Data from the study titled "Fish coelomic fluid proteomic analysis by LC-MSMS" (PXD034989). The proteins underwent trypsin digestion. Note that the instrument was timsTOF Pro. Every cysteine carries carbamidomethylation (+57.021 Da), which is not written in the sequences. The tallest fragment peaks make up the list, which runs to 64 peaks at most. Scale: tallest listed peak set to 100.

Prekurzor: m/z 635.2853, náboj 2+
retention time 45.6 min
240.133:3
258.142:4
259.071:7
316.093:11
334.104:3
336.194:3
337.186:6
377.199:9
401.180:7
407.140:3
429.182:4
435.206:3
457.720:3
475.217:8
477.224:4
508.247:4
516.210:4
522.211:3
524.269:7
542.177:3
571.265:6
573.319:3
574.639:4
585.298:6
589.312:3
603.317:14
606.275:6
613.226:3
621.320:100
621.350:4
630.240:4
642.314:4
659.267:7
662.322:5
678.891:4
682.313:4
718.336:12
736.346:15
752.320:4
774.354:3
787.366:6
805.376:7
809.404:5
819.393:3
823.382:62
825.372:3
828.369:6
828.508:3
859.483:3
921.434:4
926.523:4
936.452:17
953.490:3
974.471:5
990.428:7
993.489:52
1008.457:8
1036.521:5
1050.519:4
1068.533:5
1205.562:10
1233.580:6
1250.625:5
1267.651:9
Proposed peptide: EM(ox)GLSDPFTEK - 99%
Chemical formula: C54H84N12O21S; Precursor mass error: -2.7 ppm; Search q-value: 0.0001; Precursor neutral mass: 1268.556 Da
What each peak is: {"y(5)": 621.320, "y(7)": 823.382, "y(9)": 993.489, "y(8)": 936.452, "y(6)": 736.346, "y(5)-H2O": 603.317, "y(6)-H2O": 718.336, "b(3)-H2O": 316.093, "y(3)": 377.199, "int(PFTE)": 475.217, "b(2)-H2O": 259.071, "y(4)": 524.269, "y(7)-H2O": 805.376, "b(5)-H2O": 516.210, "b(4)-H2O": 429.182, "y(2)-H2O": 258.142, "b(3)": 334.104}